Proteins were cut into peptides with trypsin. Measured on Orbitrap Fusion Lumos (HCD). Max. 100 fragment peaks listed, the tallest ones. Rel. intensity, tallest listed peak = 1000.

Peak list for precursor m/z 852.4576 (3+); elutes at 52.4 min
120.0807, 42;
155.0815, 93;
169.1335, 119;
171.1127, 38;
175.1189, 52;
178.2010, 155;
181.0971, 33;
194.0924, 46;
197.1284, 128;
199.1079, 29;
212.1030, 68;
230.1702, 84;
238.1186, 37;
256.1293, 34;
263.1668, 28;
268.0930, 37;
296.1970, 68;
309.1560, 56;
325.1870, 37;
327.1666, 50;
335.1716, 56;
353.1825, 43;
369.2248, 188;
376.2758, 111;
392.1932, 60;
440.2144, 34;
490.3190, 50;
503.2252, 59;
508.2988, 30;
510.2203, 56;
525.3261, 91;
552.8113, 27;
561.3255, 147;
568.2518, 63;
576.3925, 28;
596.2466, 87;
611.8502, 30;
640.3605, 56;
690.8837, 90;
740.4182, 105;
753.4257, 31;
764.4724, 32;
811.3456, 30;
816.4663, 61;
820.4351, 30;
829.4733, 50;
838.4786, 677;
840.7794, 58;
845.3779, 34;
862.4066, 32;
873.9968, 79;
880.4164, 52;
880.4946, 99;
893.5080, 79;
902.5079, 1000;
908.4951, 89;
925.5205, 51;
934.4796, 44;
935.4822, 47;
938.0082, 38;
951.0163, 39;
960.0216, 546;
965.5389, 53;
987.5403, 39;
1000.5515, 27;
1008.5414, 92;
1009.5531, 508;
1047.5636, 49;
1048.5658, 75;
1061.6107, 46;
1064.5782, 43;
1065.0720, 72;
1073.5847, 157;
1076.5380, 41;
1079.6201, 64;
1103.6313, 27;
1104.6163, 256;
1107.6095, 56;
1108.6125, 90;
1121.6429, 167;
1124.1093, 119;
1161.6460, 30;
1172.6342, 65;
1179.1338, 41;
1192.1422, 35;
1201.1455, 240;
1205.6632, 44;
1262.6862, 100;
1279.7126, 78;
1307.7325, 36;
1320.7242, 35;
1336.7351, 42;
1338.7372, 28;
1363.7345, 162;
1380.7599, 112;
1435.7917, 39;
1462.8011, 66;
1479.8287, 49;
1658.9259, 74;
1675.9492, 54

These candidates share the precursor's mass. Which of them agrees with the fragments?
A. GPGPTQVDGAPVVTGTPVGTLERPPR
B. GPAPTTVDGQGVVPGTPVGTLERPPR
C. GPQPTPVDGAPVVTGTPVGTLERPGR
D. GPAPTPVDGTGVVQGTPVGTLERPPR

A, sequence GPGPTQVDGAPVVTGTPVGTLERPPR. How many b and y ions match? 29 for A, 14 for B, 3 for C and 12 for D.

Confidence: 0.99
Fragment assignments: 902.5079 y18(2+); 838.4786 y16(2+); 960.0216 y19(2+); 1009.5531 y20(2+); 1104.6163 y10-NH3; 1201.1455 y24(2+); 369.2248 y3; 1121.6429 y10; 1363.7345 y13-NH3; 1073.5847 y21(2+); 561.3255 y10(2+); 197.1284 internal PV; 1124.1093 y22(2+); 169.1335 internal PV-CO; 1380.7599 y13; 740.4182 y14(2+); 1262.6862 y12-NH3; 155.0815 b2; 525.3261 y4; 690.8837 y13(2+); 908.4951 y8-NH3; 873.9968 y17(2+); 893.5080 y18-H2O(2+); 1279.7126 y12; 1658.9259 y16-NH3; 1065.0720 y21-NH3(2+); 212.1030 b3; 296.1970 internal PVV; 1462.8011 y14-NH3; 1172.6342 y23(2+); 392.1932 b5-H2O; 309.1560 b4; 640.3605 y12(2+); 1675.9492 y16; 175.1189 y1; 880.4164 b10; 925.5205 y8; 829.4733 y16-H2O(2+); 327.1666 internal PTQ; 1479.8287 y14; 194.0924 b3-H2O; 1205.6632 y11-NH3; 1064.5782 y21-H2O(2+); 353.1825 internal PGPT; 1076.5380 b12; 951.0163 y19-H2O(2+); 171.1127 internal PT-CO; 238.1186 internal GPT-H2O; 325.1870 internal GAPV; 1192.1422 y24-H2O(2+); 256.1293 internal GPT; 181.0971 internal PT-H2O; 862.4066 b10-H2O; 611.8502 y11(2+); 508.2988 y4-NH3; 199.1079 internal PT; 263.1668 y4(2+); 1000.5515 y20-H2O(2+); 552.8113 y10-NH3(2+); 1103.6313 y10-H2O